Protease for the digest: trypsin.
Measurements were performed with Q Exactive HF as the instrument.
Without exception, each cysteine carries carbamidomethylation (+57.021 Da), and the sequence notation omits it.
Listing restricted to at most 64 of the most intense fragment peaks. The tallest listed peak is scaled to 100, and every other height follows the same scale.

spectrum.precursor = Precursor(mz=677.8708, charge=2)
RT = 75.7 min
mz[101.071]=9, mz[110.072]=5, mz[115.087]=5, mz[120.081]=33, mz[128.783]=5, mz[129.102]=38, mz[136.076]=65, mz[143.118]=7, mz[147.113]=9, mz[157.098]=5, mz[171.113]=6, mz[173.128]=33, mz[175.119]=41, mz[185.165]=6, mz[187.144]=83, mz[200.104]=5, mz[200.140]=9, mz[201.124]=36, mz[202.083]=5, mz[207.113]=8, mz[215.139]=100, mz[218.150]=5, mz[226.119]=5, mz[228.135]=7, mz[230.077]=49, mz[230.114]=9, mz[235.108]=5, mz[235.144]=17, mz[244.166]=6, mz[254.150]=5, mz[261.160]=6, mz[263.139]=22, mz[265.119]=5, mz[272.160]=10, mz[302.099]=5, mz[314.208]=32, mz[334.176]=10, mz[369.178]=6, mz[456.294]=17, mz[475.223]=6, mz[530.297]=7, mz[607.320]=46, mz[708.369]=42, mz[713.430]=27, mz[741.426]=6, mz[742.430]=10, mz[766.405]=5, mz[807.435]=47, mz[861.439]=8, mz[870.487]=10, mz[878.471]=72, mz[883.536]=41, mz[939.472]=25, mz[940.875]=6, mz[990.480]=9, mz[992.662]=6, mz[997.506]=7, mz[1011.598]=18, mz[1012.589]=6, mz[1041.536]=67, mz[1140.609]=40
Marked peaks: 175.119 (y1); 607.320 (y5); 708.369 (y6); 807.435 (y7); 878.471 (y8); 1041.536 (y9); 1140.609 (y10); 215.139 (b2); 314.208 (b3); 861.439 (y8-NH3); 530.297 (b5-H2O); 187.144 (a2); 143.118 (int(AV-CO)); 171.113 (int(AV)); 173.128 (int(VT-CO)); 201.124 (int(VT)); 207.113 (int(YA-CO)); 235.108 (int(YA)); 235.144 (int(VY-CO)); 254.150 (int(AVT-H2O)); 263.139 (int(VY)); 265.119 (int(TY)); 272.160 (int(AVT)); 334.176 (int(VYA)); 136.076 (imm(Y))
Top hit: TIVYAVTPTYAR
Posterior probability: 99%
Mods: none
Elemental formula: C63H99N15O18
Theoretical neutral mass: 1353.7293 Da
Cleavages seen: 7 of 11
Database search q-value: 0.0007
Organism: Stylophora pistillata